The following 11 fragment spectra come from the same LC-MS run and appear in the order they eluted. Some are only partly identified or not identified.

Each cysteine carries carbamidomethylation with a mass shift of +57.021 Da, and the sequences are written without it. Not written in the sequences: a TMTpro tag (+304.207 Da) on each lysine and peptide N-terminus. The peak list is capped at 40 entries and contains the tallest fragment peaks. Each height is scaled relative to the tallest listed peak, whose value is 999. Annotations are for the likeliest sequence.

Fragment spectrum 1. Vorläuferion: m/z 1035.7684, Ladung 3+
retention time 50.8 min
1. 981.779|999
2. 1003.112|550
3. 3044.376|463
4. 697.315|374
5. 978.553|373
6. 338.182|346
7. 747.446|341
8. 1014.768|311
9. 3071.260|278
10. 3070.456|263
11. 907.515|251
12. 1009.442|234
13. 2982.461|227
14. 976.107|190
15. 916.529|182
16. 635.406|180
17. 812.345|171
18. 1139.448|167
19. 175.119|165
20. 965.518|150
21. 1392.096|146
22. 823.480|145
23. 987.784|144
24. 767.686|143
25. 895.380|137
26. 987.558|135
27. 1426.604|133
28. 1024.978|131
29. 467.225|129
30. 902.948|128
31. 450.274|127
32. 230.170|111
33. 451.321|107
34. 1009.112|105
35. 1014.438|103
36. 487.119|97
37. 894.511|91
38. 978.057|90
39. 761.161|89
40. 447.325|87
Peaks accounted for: 175.12 -> y1; 338.18 -> y2; 467.23 -> y3; 697.32 -> y5; 812.35 -> y6; 895.38 -> y7-H3PO4; 1139.45 -> y9-H3PO4; 447.33 -> a2; 1003.11 -> precursor-H3PO4+++; 1014.44 -> precursor-CH4SO+++; 1014.77 -> precursor-CH4SO+++ 13C
Best match: GLM(+15.99)AGGRPEGQYSEDEDT(+79.97)DTEEYR
Estimated probability: 90%

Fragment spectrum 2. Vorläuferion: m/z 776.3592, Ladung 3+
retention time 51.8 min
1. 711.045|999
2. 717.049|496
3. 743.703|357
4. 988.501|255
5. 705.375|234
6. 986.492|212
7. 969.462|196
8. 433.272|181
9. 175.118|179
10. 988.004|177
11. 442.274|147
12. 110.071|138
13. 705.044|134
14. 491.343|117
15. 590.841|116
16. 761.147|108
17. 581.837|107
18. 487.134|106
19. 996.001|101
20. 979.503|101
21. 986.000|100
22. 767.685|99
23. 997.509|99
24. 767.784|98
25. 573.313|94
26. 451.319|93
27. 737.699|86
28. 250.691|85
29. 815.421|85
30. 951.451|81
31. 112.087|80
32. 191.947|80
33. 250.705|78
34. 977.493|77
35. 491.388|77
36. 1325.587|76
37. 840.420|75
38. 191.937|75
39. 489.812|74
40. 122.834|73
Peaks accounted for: 175.12 -> y1; 840.42 -> y7; 969.46 -> y8; 951.45 -> y8-H2O; 433.27 -> b5-H3PO4++; 489.81 -> b6-H3PO4++; 573.31 -> b7-H3PO4++; 743.70 -> precursor-H3PO4+++; 110.07 -> imm(H); 112.09 -> imm(R-NH3)
Best match: ALHRT(+79.97)LS(+79.97)DESIYSSQR
Estimated probability: 90%

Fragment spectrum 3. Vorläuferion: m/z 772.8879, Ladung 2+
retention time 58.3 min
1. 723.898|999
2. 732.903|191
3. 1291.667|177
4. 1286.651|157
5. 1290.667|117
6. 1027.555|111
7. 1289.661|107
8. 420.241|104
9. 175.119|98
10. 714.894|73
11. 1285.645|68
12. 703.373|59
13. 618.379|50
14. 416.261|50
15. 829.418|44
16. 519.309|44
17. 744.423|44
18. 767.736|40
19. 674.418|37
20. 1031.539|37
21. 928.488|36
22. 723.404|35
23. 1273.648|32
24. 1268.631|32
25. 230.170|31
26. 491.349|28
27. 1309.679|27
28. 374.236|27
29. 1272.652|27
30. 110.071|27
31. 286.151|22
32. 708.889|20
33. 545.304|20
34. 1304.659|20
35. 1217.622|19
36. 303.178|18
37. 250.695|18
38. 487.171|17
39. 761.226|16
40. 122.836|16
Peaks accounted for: 175.12 -> y1; 303.18 -> y2; 416.26 -> y3; 545.30 -> y4; 703.37 -> y6; 420.24 -> b1; 519.31 -> b2; 618.38 -> b3; 286.15 -> y2-NH3; 829.42 -> y8-H3PO4; 928.49 -> y9-H3PO4; 1027.56 -> y10-H3PO4; 744.42 -> b5-H3PO4; 1031.54 -> b8-H3PO4; 723.90 -> precursor-H3PO4++
Best match: DVVGS(+79.97)GTELQR
Estimated probability: 99%

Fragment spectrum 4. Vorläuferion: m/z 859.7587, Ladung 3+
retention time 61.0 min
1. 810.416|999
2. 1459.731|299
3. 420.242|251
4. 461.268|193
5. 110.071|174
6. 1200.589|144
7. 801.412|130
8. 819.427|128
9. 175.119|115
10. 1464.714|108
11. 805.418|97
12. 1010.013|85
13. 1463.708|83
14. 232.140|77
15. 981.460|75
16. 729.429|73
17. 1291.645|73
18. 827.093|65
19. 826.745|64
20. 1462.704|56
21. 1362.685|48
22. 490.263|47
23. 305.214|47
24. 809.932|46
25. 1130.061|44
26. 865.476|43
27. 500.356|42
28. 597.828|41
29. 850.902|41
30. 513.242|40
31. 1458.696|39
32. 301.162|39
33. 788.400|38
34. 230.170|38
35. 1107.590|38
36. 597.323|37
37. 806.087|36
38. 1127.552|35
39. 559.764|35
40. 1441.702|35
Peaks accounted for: 175.12 -> y1; 500.36 -> y4; 729.43 -> y6; 1291.65 -> y12; 1362.69 -> y13; 1459.73 -> y14; 1010.01 -> y19++; 981.46 -> b6; 559.76 -> b7++; 461.27 -> b2-H3PO4; 827.09 -> precursor-H3PO4+++; 110.07 -> imm(H); 305.21 -> whole tag
Best match: SS(+79.97)PPVEHPAGTSTTDNDVIIR
Estimated probability: 75%
Runners-up: S(+79.97)SPPVEHPAGTSTTDNDVIIR (confidence 10%)
The site of the modification is ambiguous.

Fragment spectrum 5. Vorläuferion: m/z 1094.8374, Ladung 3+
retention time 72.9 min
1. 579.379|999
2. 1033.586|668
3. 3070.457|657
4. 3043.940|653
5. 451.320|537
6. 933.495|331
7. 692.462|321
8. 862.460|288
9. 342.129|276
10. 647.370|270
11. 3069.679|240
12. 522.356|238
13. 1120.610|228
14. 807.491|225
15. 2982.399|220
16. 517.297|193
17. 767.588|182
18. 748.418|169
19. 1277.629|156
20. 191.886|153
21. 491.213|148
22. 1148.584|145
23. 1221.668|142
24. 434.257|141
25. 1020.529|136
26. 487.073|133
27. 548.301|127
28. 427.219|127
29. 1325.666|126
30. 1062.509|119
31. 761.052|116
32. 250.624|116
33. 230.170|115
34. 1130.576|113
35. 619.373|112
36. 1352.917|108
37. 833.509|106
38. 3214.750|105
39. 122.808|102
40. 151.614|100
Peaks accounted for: 451.32 -> y1; 522.36 -> y2; 579.38 -> y3; 692.46 -> y4; 807.49 -> y5; 1033.59 -> y7; 517.30 -> y7++; 1120.61 -> y8; 1221.67 -> y9; 434.26 -> b1; 548.30 -> b2; 647.37 -> b3; 748.42 -> b4; 862.46 -> b5; 933.50 -> b6; 1020.53 -> b7; 1148.58 -> b8; 1277.63 -> b9; 1130.58 -> b8-H2O; 619.37 -> a3; 342.13 -> internal PED
Best match: ENVTNASQEDS(+79.97)DTGNDTSPEDIGAK
Estimated probability: 65%
Runners-up: ENVTNASQEDSDT(+79.97)GNDTSPEDIGAK (confidence 30%)
The site of the modification is ambiguous.

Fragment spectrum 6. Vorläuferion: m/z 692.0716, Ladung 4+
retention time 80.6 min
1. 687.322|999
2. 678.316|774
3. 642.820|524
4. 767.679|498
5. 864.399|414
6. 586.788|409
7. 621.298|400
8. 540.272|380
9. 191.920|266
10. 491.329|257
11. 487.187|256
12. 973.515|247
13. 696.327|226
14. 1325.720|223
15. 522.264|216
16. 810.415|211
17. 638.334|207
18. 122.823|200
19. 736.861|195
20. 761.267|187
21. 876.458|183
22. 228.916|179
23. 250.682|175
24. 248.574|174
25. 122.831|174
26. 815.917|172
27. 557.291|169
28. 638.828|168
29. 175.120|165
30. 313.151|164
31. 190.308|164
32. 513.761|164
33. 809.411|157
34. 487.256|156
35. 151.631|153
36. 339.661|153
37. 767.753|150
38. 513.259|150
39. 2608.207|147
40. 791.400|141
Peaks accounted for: 175.12 -> y1; 540.27 -> y4; 522.26 -> b7++; 586.79 -> b8++; 687.32 -> b10++; 736.86 -> b11++; 864.40 -> b21+++; 696.33 -> y6-H3PO4; 809.41 -> y7-H3PO4; 513.26 -> b7-H2O++; 621.30 -> b9-H2O++; 638.33 -> b10-H3PO4++; 678.32 -> b10-H2O++; 513.76 -> b7-H2O++ 13C
Best match: RS(+79.97)SAGSLESNVEGSIISS(+79.97)PHMR
Estimated probability: 30%
Runners-up: RSS(+79.97)AGSLESNVEGSIISS(+79.97)PHMR (confidence 30%); RSSAGS(+79.97)LESNVEGSIISS(+79.97)PHMR (confidence 20%)
The site of the modification is ambiguous.

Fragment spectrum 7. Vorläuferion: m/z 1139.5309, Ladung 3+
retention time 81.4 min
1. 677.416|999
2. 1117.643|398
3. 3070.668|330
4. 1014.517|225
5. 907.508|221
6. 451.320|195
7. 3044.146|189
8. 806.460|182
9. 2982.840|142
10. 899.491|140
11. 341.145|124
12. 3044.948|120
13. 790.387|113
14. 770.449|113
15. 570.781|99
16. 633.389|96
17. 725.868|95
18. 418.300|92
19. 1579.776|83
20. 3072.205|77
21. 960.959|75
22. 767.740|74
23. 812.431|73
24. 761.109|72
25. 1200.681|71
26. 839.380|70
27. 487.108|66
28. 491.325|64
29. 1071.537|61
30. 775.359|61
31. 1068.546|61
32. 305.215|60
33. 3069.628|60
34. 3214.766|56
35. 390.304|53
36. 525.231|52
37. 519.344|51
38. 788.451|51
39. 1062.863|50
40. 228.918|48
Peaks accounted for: 451.32 -> y1; 677.42 -> y3; 806.46 -> y4; 907.51 -> y5; 1117.64 -> y7; 418.30 -> b1; 519.34 -> b2; 633.39 -> b3; 770.45 -> b4; 899.49 -> b5; 1014.52 -> b6; 1071.54 -> b7; 839.38 -> b12++; 788.45 -> y4-H2O; 1200.68 -> y8-H3PO4; 570.78 -> b8-H3PO4++; 725.87 -> b11-H3PO4++; 1579.78 -> b12-H3PO4; 790.39 -> b12-H3PO4++; 390.30 -> a1; 341.15 -> internal NEP; 305.22 -> whole tag
Best match: ITNHEDGS(+79.97)PVNEPNETT(+79.97)PLTEPEK
Estimated probability: 95%

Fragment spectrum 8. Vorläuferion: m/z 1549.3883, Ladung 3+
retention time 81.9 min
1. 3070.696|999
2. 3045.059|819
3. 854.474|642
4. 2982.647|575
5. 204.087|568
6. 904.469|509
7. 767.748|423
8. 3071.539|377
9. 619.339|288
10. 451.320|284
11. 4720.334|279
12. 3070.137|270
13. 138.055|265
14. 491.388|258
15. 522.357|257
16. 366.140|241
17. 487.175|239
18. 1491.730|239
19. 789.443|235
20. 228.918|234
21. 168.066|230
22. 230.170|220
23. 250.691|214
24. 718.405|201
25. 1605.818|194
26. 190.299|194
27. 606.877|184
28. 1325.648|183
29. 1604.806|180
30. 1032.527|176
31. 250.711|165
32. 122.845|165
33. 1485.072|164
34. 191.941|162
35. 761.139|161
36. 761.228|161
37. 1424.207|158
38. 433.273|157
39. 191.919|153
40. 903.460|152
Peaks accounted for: 451.32 -> y1; 522.36 -> y2; 606.88 -> y5++; 903.46 -> y10++; 433.27 -> b1; 619.34 -> b3; 718.41 -> b4; 789.44 -> b5; 904.47 -> b6; 1032.53 -> b7; 1491.73 -> b11; 1604.81 -> b12; 854.47 -> y10-H3PO4++; 1605.82 -> b12 13C
Best match: QADVADQQTTELPAENGETENQS(+79.97)PAS(+79.97)EEEKEAK
Estimated probability: 80%
Runners-up: QADVADQQTTELPAENGET(+79.97)ENQSPAS(+79.97)EEEKEAK (confidence 10%)
The site of the modification is ambiguous.

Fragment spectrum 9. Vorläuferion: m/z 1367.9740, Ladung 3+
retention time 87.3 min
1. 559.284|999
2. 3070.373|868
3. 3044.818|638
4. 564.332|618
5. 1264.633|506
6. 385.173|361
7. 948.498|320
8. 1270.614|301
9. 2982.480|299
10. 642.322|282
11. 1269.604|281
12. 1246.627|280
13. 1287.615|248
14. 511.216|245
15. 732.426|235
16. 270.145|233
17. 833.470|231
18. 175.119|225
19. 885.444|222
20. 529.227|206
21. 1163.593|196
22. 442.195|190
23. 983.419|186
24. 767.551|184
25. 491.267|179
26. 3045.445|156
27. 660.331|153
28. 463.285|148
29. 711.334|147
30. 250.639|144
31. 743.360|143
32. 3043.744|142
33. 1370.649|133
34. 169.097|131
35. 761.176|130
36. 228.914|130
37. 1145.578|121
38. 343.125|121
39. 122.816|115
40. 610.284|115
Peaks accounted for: 175.12 -> y1; 559.28 -> y5; 983.42 -> y9; 463.29 -> b2; 564.33 -> b3; 732.43 -> b5; 833.47 -> b6; 948.50 -> b7; 1163.59 -> b10; 1264.63 -> b11; 642.32 -> y6-H3PO4; 885.44 -> y9-H3PO4; 1269.60 -> y13-H3PO4; 1370.65 -> y14-H3PO4; 1145.58 -> b10-H2O; 1246.63 -> b11-H2O; 169.10 -> internal PA; 270.15 -> internal ATP; 385.17 -> internal PATD; 442.20 -> internal PATDG; 529.23 -> internal PATDGS; 1270.61 -> y13-H3PO4 13C
Best match: SATPATDGSATPATDGSVTPATDGSITPATDGSVT(+79.97)PATDR
Estimated probability: 50%
Runners-up: SATPATDGSATPATDGSVTPATDGSITPATDGS(+79.97)VTPATDR (confidence 40%)
The site of the modification is ambiguous.

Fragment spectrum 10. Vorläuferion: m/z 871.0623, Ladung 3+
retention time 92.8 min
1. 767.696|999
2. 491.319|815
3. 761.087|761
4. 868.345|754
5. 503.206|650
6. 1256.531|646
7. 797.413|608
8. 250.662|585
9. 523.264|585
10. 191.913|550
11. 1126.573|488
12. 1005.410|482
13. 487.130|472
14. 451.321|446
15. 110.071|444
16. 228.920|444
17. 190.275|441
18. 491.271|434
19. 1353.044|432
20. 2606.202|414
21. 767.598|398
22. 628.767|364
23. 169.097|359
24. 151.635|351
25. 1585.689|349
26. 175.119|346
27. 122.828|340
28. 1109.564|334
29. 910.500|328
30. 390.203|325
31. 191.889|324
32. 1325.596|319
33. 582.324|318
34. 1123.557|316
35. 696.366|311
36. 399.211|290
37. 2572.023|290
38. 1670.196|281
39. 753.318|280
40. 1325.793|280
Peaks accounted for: 175.12 -> y1; 523.26 -> y4; 753.32 -> y6; 868.35 -> y7; 1005.41 -> y8; 503.21 -> y8++; 582.32 -> b2; 696.37 -> b3; 797.41 -> b4; 910.50 -> b5; 1126.57 -> b7; 110.07 -> imm(H)
Best match: YNNTISELS(+79.97)SLHDDDSNFR
Estimated probability: 50%
Runners-up: YNNTISELSS(+79.97)LHDDDSNFR (confidence 45%)
The site of the modification is ambiguous.

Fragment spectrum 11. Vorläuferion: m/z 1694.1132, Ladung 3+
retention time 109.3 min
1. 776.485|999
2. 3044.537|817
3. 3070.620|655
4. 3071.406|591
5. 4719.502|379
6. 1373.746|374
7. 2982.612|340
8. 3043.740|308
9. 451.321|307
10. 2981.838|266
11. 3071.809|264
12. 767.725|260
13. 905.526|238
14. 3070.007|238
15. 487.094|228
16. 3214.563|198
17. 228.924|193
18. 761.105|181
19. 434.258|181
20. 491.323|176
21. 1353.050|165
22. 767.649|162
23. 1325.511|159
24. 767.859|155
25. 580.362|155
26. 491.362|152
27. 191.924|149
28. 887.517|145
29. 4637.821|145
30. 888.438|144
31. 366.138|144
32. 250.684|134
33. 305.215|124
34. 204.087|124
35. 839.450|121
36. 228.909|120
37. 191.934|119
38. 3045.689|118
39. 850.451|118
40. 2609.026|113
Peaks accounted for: 451.32 -> y1; 580.36 -> y2; 776.49 -> y4; 905.53 -> y5; 1373.75 -> y9; 434.26 -> b1; 850.45 -> b5; 887.52 -> y5-H2O; 888.44 -> b11-H3PO4++; 305.22 -> whole tag
Best match: ETEVSKGS(+79.97)AES(+79.97)PDEGITTTEGEGECEQTPEELEPVEK
Estimated probability: 30%
Runners-up: ETEVSKGSAES(+79.97)PDEGITTTEGEGECEQT(+79.97)PEELEPVEK (confidence 10%)
The site of the modification is ambiguous.

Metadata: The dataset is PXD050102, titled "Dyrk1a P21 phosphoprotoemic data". Taxon: Mus musculus. The study characterises knock-in mice carrying a human autism-linked Dyrk1a frameshift mutation (I48K) and tests whether early chronic lithium treatment rescues their phenotypes. Whole-brain phospho-proteomes were compared between wild-type and mutant mice, vehicle- or lithium-treated, at postnatal day 21. Only two fraction runs are deposited, so each run likely holds several conditions. Sample details: material: whole brain; time: postnatal day 21; extract: phosphopeptide immunoaffinity enrichment. Peptides were generated by digestion with trypsin. Instrument = Orbitrap Fusion; fragmentation = HCD.